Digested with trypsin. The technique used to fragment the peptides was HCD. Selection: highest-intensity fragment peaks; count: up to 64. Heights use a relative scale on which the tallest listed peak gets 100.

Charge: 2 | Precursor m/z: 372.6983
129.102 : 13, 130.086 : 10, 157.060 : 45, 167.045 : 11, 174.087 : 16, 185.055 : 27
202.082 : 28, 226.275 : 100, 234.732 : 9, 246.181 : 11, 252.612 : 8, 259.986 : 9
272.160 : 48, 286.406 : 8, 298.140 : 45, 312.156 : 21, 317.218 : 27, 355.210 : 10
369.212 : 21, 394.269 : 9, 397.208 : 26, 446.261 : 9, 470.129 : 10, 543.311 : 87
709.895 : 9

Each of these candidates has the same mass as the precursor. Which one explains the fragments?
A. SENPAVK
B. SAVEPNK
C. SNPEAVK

C

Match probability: 0.99
Peak assignments:
129.10 → y(1)-18
130.09 → y(1)-17
174.09 → a(2)
185.06 → b(2)-17
202.08 → b(2)
246.18 → y(2)
272.16 → y(5)^2+
298.14 → int. PEA
317.22 → y(3)
397.21 → int. PEAV
446.26 → y(4)
543.31 → y(5)